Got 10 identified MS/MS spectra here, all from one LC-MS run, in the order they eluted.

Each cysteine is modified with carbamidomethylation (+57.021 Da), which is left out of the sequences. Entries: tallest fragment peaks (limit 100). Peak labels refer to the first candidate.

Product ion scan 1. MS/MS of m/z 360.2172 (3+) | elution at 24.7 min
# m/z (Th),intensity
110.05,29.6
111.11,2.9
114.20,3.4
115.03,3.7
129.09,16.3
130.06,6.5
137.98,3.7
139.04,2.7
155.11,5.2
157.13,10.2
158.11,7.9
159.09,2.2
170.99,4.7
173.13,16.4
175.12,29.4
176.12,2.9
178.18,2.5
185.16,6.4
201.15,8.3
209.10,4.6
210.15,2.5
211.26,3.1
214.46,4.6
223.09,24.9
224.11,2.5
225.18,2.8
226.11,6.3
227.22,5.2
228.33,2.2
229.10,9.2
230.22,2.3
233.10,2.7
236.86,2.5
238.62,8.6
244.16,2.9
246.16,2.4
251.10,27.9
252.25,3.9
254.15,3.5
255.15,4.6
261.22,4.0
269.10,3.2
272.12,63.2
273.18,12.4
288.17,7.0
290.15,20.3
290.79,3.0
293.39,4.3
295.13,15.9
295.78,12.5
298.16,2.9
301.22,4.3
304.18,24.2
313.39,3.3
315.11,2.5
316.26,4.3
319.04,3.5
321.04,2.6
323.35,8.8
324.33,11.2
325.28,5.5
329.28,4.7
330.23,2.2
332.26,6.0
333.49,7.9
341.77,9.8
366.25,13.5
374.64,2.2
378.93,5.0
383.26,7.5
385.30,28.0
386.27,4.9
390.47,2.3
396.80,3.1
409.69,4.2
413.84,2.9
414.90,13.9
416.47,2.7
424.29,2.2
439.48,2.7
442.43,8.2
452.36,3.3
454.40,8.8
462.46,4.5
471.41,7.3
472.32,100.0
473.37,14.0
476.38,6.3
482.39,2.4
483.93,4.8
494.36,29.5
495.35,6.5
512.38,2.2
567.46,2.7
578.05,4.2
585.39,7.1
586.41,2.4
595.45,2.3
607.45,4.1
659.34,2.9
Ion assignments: y1 (175.12), y2 (272.12), y3 (385.30), y4 (472.32), y5 (585.39), y7++ (414.90), b2 (251.10), b3 (366.25), b4 (494.36), b5 (607.45), b5++ (304.18), y1-H2O (157.13), a2 (223.09), b4-H2O++ or y6+++ (238.62), H immonium (110.05), y3 iso1 (386.27), y4 iso1 (473.37), b4 iso1 (495.35), y5 iso1 (586.41)
Sequences that fit:
#1 HIDKLSLPR (confidence 99%)
Mods: none; Calculated monoisotopic mass: 1077.6295 Da; Mass error: +0.3 ppm; Cleavages seen: 7 of 8; Species: Ovis aries

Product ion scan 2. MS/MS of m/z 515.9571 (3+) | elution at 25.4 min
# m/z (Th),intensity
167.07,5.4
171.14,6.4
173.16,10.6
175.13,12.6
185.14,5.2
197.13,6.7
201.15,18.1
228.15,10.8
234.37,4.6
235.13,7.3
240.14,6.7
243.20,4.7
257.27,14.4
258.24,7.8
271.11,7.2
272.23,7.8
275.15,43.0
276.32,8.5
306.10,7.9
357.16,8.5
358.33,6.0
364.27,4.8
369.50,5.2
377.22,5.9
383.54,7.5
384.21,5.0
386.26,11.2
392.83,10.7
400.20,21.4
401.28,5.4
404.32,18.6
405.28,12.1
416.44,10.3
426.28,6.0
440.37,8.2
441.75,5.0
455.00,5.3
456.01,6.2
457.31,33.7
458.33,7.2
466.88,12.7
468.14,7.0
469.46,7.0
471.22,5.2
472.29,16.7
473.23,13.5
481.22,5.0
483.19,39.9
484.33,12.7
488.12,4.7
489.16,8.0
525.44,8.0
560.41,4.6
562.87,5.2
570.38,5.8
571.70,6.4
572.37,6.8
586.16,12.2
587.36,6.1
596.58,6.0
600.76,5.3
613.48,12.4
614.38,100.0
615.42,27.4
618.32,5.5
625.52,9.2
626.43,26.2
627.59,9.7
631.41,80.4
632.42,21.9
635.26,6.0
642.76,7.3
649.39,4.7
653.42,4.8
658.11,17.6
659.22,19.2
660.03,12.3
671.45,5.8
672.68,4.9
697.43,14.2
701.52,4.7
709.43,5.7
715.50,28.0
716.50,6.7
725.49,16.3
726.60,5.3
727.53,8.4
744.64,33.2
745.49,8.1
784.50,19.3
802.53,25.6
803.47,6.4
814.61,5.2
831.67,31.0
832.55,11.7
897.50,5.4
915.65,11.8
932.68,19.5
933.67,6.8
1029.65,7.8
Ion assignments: y2 (275.15), y3 (404.32), y5 (631.41), y6 (744.64), y7 (831.67), y7++ (416.44), y8 (932.68), y8++ (466.88), b2 (271.11), b3 (400.20), b5 (614.38), b6 (715.50), b7 (802.53), b8 (915.65), b9 (1029.65), y2-H2O (257.27), y3-H2O (386.26), y5-H2O (613.48), b4-H2O (483.19), b6-H2O (697.43), b7-H2O (784.50), b7-H2O++ (392.83), b3 iso1 (401.28), b5 iso1 (615.42), y5 iso1 (632.42), b6 iso1 (716.50), y6 iso1 (745.49), b7 iso1 (803.47), y7 iso1 (832.55), y8 iso1 (933.67)
Sequences that fit:
#1 RNETLTSLNLEKK (confidence 99%)
Mods: none; Calculated monoisotopic mass: 1544.8522 Da; Mass error: -1.8 ppm; Cleavages seen: 9 of 12

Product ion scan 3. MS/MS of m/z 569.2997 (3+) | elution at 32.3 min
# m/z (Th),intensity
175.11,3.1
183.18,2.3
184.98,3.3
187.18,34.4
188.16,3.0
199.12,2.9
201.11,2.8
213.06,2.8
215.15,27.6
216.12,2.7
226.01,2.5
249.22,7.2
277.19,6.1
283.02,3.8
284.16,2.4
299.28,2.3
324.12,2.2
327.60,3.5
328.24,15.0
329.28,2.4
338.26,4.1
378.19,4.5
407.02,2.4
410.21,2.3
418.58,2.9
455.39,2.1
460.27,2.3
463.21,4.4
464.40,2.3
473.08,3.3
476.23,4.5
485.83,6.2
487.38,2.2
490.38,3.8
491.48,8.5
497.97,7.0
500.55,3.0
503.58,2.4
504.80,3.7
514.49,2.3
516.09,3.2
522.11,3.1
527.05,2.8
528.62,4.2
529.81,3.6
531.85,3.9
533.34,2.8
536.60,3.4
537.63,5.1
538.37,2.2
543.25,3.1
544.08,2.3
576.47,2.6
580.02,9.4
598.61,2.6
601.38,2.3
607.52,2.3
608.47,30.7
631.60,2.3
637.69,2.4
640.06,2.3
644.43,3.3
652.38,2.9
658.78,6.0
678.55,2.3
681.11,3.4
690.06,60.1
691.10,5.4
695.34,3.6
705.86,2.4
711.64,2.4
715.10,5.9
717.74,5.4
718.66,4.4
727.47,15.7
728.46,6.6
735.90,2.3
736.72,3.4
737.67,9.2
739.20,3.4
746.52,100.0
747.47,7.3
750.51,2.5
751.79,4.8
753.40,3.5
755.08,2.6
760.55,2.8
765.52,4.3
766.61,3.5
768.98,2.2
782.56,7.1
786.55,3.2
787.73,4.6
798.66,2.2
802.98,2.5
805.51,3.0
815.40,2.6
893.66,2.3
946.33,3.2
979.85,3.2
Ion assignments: y1 (175.11), y5 (543.25), y7 (727.47), y11++ (580.02), y12++ (608.47), y13++ (690.06), y14++ (746.52), b2 (215.15), b3 (328.24), b4 (491.48), y14-H2O++ (737.67), a2 (187.18), y7 iso1 (728.46)
Sequences that fit:
#1 TIIYGTSSRPSGVPDR (confidence 99%)
Mods: none; Calculated monoisotopic mass: 1704.8795 Da; Mass error: -1.3 ppm; Cleavages seen: 7 of 15

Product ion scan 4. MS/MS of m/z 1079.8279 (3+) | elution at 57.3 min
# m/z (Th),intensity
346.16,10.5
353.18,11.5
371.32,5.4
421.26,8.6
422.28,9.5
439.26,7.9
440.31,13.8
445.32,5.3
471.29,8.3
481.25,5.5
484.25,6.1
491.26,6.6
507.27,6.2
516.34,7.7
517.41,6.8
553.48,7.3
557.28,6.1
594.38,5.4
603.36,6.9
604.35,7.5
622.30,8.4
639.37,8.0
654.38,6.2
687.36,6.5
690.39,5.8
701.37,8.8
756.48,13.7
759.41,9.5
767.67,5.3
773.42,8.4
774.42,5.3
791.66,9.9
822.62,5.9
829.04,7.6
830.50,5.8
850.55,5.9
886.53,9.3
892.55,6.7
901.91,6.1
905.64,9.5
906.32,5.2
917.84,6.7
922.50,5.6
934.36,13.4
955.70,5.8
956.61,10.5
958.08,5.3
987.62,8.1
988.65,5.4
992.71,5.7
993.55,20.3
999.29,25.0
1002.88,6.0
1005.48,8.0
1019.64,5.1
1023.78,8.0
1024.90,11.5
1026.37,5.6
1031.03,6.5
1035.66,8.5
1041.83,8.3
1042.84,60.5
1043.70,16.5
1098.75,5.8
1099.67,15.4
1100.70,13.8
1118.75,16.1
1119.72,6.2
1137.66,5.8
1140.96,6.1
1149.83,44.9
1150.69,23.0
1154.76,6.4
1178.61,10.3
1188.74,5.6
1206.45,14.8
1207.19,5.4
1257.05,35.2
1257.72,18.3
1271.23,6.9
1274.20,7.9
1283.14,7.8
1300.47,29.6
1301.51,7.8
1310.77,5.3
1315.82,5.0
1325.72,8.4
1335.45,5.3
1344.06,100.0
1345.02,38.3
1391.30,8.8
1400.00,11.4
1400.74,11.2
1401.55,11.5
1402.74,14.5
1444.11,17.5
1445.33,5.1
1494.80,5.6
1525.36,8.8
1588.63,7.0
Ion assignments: y3 (371.32), y6 (759.41), y7 (830.50), y8 (993.55), y10 (1178.61), y12 (1402.74), y16++ (955.70), y17++ (999.29), y18++ (1042.84), y20++ (1149.83), y21++ (1206.45), y22++ (1257.05), y23++ (1300.47), y24++ (1344.06), y25++ (1400.00), y26++ (1444.11), y27++ (1525.36), b4 (439.26), b6 (639.37), b11 (1154.76), y3-H2O (353.18), y25-H2O++ (1391.30), b4-H2O (421.26), b9-H2O (922.50)
Sequences that fit:
#1 STYSLSSTLTLSSSEYQSHNAYACEVSHK (confidence 99%)
Mods: only the fixed ones; Calculated monoisotopic mass: 3236.4568 Da; Mass error: +1.6 ppm; Cleavages seen: 17 of 28; Species: Ovis aries

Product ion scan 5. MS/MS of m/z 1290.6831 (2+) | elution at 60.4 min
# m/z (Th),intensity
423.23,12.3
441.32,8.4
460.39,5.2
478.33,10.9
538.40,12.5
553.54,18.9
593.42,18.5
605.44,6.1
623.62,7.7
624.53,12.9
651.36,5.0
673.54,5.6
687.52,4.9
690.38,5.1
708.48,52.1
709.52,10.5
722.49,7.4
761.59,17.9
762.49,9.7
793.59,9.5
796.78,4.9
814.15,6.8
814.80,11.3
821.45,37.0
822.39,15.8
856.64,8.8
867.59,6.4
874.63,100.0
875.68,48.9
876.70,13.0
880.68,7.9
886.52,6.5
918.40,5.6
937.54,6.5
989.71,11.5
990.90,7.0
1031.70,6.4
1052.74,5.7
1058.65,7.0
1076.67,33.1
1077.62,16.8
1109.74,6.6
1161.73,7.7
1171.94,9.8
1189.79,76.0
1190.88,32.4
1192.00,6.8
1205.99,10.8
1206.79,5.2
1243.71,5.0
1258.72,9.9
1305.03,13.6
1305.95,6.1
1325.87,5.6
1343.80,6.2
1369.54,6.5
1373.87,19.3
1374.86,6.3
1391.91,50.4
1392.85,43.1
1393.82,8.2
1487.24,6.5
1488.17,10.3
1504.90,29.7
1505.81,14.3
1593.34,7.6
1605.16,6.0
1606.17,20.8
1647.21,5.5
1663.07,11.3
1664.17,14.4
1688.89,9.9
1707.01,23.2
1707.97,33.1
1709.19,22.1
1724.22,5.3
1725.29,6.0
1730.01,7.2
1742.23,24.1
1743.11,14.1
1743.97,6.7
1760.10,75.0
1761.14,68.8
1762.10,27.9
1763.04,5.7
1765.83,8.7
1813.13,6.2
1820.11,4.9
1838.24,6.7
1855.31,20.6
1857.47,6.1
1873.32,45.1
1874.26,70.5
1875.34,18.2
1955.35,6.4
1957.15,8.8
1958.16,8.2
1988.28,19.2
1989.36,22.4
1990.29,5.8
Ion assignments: y4 (553.54), y5 (624.53), y6 (761.59), y7 (874.63), y8 (989.71), y11 (1305.03), y12 (1391.91), y14 (1606.17), y15 (1663.07), y16 (1760.10), y16++ (880.68), y17 (1873.32), y18 (1988.28), y22++ (1205.99), b5 (478.33), b6 (593.42), b7 (708.48), b8 (821.45), b17 (1707.01), b18 (1820.11), b19 (1957.15), y7-H2O (856.64), b5-H2O (460.39), b7-H2O (690.38), b13-H2O (1258.72), b17-H2O (1688.89), a8 (793.59), a12 (1161.73), b11 or y9 (1076.67), y10 or b12 (1189.79), y12-H2O or b14-H2O (1373.87), b15 or y13 (1504.90), b7 iso1 (709.52), y6 iso1 (762.49), b8 iso1 (822.39), y7 iso1 (875.68), y8 iso1 (990.90), y11 iso1 (1305.95), y12 iso1 (1392.85), y15 iso1 (1664.17), y16 iso1 (1761.14), b19 iso1 (1958.16), y18 iso1 (1989.36)
Sequences that fit:
#1 AVGHLDDLPGTLSDLSDLHAHKLR (confidence 99%)
Mods: none; Calculated monoisotopic mass: 2579.3456 Da; Mass error: +2.3 ppm; Cleavages seen: 14 of 23

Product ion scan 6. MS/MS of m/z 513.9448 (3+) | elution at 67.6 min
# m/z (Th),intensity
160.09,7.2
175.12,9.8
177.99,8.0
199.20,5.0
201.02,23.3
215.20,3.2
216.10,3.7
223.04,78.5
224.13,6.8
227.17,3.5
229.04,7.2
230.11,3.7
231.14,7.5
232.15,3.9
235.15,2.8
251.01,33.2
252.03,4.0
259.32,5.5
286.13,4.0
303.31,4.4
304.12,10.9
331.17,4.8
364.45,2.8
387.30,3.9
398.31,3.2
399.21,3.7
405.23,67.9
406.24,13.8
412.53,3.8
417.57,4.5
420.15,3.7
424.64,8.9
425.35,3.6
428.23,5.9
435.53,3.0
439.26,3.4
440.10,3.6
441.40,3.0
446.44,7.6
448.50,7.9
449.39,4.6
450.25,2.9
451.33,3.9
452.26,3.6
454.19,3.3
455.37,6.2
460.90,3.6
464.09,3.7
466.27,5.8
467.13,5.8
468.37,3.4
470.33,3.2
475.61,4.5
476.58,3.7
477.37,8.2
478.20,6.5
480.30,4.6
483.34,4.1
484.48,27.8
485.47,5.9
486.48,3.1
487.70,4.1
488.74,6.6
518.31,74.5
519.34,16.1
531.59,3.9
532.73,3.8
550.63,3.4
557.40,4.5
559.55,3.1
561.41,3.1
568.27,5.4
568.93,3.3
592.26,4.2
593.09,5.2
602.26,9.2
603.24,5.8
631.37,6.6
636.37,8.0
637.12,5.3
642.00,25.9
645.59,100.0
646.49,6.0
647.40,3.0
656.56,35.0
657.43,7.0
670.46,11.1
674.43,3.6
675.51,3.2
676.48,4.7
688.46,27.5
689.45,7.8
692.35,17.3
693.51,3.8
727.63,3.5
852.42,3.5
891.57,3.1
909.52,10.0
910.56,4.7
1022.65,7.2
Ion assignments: y1 (175.12), y2 (304.12), y3 (405.23), y4 (518.31), y5 (631.37), y6 (688.46), y7++ (424.64), y10++ (602.26), y11++ (645.59), b2 (251.01), b4 (466.27), b6 (692.35), b7 (852.42), b8 (909.52), b9 (1022.65), y6-H2O (670.46), a2 (223.04), y3 iso1 (406.24), y4 iso1 (519.34), y6 iso1 (689.45), b6 iso1 (693.51), b8 iso1 (910.56)
Sequences that fit:
#1 SYSKLLCGLLTER (confidence 99%)
Mods: only the fixed ones; Calculated monoisotopic mass: 1538.8127 Da; Mass error: -0.1 ppm; Cleavages seen: 10 of 12; Species: Ovis aries

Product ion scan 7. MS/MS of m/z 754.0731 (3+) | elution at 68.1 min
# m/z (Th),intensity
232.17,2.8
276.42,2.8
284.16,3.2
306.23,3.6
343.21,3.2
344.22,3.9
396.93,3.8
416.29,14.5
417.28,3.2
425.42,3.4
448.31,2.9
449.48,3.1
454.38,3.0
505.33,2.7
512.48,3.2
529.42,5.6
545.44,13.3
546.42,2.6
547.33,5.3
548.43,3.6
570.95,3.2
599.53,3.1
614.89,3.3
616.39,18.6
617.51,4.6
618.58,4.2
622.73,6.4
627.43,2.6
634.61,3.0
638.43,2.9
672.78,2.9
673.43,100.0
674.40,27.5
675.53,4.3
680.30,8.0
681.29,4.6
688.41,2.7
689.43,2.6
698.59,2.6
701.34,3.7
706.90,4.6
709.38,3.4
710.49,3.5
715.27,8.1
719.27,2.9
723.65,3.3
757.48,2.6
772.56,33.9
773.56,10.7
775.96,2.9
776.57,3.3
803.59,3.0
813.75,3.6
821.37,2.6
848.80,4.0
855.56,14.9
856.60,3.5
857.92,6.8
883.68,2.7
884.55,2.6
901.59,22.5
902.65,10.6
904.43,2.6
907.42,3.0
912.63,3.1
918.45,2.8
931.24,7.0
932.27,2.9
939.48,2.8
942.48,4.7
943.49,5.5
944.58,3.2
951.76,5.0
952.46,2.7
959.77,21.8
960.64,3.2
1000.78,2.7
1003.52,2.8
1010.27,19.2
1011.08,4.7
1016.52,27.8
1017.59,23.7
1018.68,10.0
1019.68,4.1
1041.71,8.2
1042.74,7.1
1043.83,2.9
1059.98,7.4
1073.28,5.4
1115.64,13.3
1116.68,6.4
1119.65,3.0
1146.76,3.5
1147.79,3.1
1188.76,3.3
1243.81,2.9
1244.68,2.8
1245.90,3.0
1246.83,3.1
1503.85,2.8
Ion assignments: y2 (232.17), y4 (416.29), y5 (545.44), y6 (616.39), y7 (673.43), y8 (772.56), y9 (901.59), y10 (1016.52), y11 (1115.64), y12 (1243.81), y17++ (931.24), y18++ (959.77), y19++ (1010.27), b4 (343.21), b6 (547.33), b9 (918.45), b13++ (680.30), y4 iso1 (417.28), y5 iso1 (546.42), y6 iso1 (617.51), y7 iso1 (674.40), y8 iso1 (773.56), y9 iso1 (902.65), y11 iso1 (1116.68)
Sequences that fit:
#1 AAVTGFWGKVKVDEVGAEALGR (confidence 99%)
Mods: none; Calculated monoisotopic mass: 2259.2012 Da; Mass error: -1.6 ppm; Cleavages seen: 15 of 21

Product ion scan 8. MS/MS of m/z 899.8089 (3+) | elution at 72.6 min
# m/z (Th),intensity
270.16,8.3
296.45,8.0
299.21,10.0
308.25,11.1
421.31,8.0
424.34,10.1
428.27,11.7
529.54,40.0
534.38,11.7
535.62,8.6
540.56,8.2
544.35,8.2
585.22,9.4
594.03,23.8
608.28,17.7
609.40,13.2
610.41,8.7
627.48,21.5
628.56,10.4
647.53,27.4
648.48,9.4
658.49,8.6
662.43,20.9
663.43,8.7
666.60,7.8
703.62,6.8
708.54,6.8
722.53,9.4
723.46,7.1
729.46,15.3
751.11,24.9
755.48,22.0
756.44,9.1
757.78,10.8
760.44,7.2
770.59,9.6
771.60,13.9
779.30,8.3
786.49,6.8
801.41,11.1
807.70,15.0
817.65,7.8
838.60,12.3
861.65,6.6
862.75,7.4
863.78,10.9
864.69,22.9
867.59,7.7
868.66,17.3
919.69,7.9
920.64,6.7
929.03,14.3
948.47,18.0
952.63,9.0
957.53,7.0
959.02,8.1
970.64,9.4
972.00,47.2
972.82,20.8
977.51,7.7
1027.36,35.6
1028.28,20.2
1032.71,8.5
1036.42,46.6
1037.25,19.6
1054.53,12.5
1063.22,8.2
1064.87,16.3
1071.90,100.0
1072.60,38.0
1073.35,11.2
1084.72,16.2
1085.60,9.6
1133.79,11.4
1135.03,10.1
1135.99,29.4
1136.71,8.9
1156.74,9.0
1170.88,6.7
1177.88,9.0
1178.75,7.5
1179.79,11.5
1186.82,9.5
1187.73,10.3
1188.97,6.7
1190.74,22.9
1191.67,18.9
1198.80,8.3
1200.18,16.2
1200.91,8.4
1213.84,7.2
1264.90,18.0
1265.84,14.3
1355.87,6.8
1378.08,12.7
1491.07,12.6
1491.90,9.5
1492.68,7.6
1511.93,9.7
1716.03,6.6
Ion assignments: y4 (529.54), y5 (658.49), y6 (729.46), y10 (1186.82), y10++ (594.03), y13++ (722.53), y14++ (751.11), y15++ (807.70), y18++ (972.00), y19++ (1036.42), y20++ (1071.90), y21++ (1135.99), y21+++ (757.78), y22++ (1200.18), b3 (299.21), b4 (428.27), b6 (627.48), b7 (755.48), b10 (1084.72), b15 (1511.93), y7-H2O (867.59), y7-NH3 (868.66), y12-NH3 (1355.87), y17-H2O++ (919.69), y19-H2O++ (1027.36), b11-H2O (1179.79), b6 iso1 (628.56), b10 iso1 (1085.60)
Sequences that fit:
#1 ANLEKAQSELLGAADEATRAEIQIR (confidence 99%)
Mods: none; Calculated monoisotopic mass: 2696.4093 Da; Mass error: -1.6 ppm; Cleavages seen: 12 of 24

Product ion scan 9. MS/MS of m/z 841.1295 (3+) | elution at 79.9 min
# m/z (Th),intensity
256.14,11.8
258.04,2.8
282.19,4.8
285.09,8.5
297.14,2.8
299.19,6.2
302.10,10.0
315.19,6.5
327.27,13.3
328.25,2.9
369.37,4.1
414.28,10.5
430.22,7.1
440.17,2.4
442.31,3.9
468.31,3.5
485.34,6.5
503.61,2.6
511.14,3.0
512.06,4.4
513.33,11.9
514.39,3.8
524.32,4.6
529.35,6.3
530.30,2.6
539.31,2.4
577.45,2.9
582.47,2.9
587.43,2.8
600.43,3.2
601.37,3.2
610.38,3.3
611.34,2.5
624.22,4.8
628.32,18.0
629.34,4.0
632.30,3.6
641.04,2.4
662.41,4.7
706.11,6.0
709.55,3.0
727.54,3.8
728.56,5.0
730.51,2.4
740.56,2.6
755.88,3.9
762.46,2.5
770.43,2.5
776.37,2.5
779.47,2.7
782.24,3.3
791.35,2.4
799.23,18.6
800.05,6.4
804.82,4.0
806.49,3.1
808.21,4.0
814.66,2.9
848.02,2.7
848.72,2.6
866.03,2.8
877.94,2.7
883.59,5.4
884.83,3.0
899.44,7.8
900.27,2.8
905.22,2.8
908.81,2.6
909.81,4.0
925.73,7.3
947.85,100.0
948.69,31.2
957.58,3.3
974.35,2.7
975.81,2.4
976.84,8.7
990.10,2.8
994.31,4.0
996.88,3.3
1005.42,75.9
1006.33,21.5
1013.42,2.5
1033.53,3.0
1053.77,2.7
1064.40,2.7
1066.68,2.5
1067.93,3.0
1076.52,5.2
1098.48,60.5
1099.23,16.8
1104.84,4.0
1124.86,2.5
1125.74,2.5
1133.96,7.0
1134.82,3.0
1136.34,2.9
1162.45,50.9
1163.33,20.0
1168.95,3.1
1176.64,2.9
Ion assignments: y8 (883.59), y14++ (799.23), y17++ (947.85), y18++ (1005.42), y19++ (1098.48), y21++ (1162.45), b3 (256.14), b4 (327.27), b5 (513.33), b6 (628.32), b6-H2O (610.38), b5 iso1 (514.39), b6 iso1 (629.34)
Sequences that fit:
#1 VVGAWDPTVSVEEIRPQVTALVR (confidence 99%)
Mods: none; Calculated monoisotopic mass: 2520.3700 Da; Mass error: -1.3 ppm; Cleavages seen: 7 of 22; Species: Ovis aries

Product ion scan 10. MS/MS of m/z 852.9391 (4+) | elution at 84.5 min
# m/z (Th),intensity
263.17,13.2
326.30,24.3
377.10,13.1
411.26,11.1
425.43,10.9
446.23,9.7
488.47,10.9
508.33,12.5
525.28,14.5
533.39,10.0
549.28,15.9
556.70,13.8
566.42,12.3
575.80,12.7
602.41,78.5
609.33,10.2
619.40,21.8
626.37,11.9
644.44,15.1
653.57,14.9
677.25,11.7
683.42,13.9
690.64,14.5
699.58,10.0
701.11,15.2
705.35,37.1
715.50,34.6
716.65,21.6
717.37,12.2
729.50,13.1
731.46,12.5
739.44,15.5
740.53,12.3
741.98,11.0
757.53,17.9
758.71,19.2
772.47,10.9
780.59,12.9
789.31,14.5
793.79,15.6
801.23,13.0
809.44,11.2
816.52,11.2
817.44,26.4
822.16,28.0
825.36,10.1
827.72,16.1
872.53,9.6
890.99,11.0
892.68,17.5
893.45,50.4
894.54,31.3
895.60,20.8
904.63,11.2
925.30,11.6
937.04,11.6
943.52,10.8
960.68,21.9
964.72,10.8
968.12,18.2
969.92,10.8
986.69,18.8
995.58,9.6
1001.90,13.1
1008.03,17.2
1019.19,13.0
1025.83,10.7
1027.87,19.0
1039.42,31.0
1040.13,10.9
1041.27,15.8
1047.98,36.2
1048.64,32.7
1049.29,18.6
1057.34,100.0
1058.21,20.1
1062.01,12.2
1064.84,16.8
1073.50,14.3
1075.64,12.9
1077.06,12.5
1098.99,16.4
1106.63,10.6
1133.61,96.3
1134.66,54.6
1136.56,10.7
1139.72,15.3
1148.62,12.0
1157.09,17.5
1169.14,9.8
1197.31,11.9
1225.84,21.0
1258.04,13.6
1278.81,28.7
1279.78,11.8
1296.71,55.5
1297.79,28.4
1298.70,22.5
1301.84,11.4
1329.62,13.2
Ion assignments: y4 (488.47), y5 (602.41), y6 (715.50), y7 (816.52), y10 (1075.64), y20++ (1057.34), y20+++ (705.35), b6 (644.44), b7 (757.53), b10 (1133.61), b11 (1296.71), y9-NH3 (943.52), b6-H2O (626.37), b7-H2O (739.44), a7 (729.50), b10 iso1 (1134.66), b11 iso1 (1297.79)
Sequences that fit:
#1 ATVVCLINDFYPGSVNVVWKADGSTINQNVK (confidence 90%)
Mods: only the fixed ones; Calculated monoisotopic mass: 3407.7184 Da; Mass error: +2.6 ppm; Cleavages seen: 9 of 30; Species: Ovis aries

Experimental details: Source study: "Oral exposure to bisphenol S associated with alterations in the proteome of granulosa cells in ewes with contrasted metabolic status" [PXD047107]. The biological material was derived from Ovis aries. The study examines how chronic oral bisphenol S exposure (0 or 50 µg/kg/day) affects the granulosa cell proteome of ewes on restricted or well-fed diets, in a 2x2 design with 4 pooled biological replicates per group. Experimental condition: strain: Ile-de-France; material: granulosa cells from preovulatory follicles; fraction: gel band 4. Proteolysis: trypsin. Instrument | LTQ Orbitrap Velos. MS2 resolution: low (0.5 m/z tolerance).